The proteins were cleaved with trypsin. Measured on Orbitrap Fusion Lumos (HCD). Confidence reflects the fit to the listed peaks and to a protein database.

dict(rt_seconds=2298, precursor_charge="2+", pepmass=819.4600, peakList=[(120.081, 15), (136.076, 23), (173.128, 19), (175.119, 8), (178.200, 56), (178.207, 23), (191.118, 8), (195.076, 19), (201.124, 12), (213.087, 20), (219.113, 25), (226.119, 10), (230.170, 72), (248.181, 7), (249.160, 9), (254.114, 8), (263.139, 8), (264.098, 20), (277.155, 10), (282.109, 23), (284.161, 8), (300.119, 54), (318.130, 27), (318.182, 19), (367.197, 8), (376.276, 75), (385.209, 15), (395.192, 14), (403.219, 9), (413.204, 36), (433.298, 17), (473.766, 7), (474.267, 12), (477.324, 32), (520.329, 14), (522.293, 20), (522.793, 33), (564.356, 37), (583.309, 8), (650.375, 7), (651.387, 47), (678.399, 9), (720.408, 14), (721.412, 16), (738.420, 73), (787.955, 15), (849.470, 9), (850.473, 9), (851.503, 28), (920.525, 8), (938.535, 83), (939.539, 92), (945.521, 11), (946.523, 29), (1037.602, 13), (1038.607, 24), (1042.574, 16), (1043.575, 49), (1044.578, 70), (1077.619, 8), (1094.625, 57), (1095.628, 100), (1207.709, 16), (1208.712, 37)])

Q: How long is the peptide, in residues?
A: Peptide length = 14 residues.

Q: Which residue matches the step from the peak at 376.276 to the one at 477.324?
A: The gap amounts to 101.048; the matching residue is threonine (T) at residue mass 101.048.

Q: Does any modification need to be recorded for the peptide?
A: Yes, the peptide bears a TMT 6/10/11-plex tag on K14.

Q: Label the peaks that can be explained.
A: 213.09 is b(2)-H2O; 230.17 is intact tag; 300.12 is b(3)-H2O; 318.13 is b(3); 376.28 is y(1); 413.20 is b(4)-H2O; 477.32 is y(2); 564.36 is y(3); 583.31 is b(6)-H2O; 651.39 is y(4); 720.41 is y(5)-H2O; 738.42 is y(5); 851.50 is y(6); 920.53 is y(7)-H2O; 938.54 is y(7); 939.54 is y(7) M+1; 1037.60 is y(8); 1094.63 is y(9); 1207.71 is y(10)

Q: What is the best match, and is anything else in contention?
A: {"ETSIIGVSLSSSTK(tmt)": 0.99}

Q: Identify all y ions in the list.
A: y1, y2, y3, y4, y5, y6, y7, y8, y9 and y10.

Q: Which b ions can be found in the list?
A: b3.

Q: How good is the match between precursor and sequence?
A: m/z (calc) = 819.4616; error = -1.9 ppm.

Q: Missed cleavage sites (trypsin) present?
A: No, none.